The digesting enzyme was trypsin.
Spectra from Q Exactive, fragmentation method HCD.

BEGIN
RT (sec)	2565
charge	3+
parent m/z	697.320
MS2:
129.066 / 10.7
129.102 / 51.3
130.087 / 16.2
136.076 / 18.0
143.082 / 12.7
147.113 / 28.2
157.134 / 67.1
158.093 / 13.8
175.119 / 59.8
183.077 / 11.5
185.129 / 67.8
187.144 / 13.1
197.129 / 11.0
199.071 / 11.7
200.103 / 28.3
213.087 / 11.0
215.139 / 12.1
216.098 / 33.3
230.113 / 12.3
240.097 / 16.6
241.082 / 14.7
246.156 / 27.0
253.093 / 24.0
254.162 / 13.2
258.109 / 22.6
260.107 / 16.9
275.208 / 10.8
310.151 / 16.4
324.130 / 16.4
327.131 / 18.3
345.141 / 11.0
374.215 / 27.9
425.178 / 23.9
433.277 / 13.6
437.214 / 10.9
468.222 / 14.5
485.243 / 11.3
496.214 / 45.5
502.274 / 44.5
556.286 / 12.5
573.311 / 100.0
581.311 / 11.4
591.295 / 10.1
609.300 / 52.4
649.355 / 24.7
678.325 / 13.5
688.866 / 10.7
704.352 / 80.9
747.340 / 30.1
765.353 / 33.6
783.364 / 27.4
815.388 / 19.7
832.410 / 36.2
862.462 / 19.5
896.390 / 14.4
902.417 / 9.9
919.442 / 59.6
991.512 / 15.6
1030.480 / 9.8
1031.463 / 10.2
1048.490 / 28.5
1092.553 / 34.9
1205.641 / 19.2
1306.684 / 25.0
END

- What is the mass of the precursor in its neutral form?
  Multiplying (m/z − 1.00728) by 3 gives a neutral mass of 2088.938 Da.

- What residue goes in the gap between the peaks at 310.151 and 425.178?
  They sit 115.027 apart, and that matches aspartate (D) (residue mass 115.027).

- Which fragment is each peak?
  internal AL-28 at 157.134, y1-17 at 158.093, y1 at 175.119, internal AL at 185.129, internal AQ at 200.103, internal SQ at 216.098, internal QE-28 at 230.113, internal QE-18 at 240.097, y2 at 246.156, internal HD at 253.093, internal QE at 258.109, internal MQ at 260.107, b3 at 310.151, internal AHD at 324.130, internal QES-18 at 327.131, internal QES at 345.141, y3 at 374.215, b4 at 425.178, internal HDAL at 437.214, a5 at 468.222, y4-17 at 485.243, b5 at 496.214, y4 at 502.274, y5-17 at 556.286, y5 at 573.311, b6-18 at 591.295, b6 at 609.300, b7-18 at 678.325, y6 at 704.352, b8-18 at 765.353, b8 at 783.364, y7-17 at 815.388, y7 at 832.410, b9-18 at 896.390, y8-17 at 902.417, y8 at 919.442, y9-18 at 1030.480, y9-17 at 1031.463, y9 at 1048.490

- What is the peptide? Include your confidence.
  TAHDALSSMQESQMAQQAR
Confidence: high

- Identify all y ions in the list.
  y1, y2, y3, y4, y5, y6, y7, y8 and y9.

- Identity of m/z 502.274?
  m/z 502.274 is y4: the last 4 residues (QQAR), charge 1+.

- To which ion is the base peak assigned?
  m/z 573.311 is identified as y5, representing the last 5 residues (AQQAR), charge 1+.

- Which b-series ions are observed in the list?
  b3, b4, b5, b6 and b8.